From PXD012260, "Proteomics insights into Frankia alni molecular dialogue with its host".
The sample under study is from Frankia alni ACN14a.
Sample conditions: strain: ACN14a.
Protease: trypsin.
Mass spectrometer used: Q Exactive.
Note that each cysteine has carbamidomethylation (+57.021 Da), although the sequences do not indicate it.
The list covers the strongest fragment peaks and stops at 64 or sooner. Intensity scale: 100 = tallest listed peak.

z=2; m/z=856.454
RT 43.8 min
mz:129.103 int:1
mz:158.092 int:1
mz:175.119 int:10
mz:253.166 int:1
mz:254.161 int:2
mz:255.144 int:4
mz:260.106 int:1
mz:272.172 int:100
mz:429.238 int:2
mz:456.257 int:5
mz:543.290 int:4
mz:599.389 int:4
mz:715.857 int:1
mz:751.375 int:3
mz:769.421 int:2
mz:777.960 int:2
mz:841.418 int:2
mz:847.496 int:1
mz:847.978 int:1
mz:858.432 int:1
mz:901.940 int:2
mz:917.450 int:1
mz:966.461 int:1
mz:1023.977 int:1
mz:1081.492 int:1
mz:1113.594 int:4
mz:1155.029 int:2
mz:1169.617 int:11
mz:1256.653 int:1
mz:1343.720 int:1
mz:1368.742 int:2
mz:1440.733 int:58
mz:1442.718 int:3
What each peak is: 158.092 y1-NH3, 175.119 y1, 253.166 b2-NH3, 254.161 y2-H2O, 255.144 y2-NH3, 272.172 y2, 429.238 int(TLDV), 456.257 b4, 543.290 y5, 769.421 b7, 1169.617 b11, 1256.653 y12, 1440.733 b14, 1442.718 y14
Matches:
  LRADLAEATLDVGDPR	very likely, 90%
PTMs: none
Theoretical neutral mass: 1710.8901 Da
Protein match: 4-hydroxy-tetrahydrodipicolinate synthase (dapA, Q0RDU6)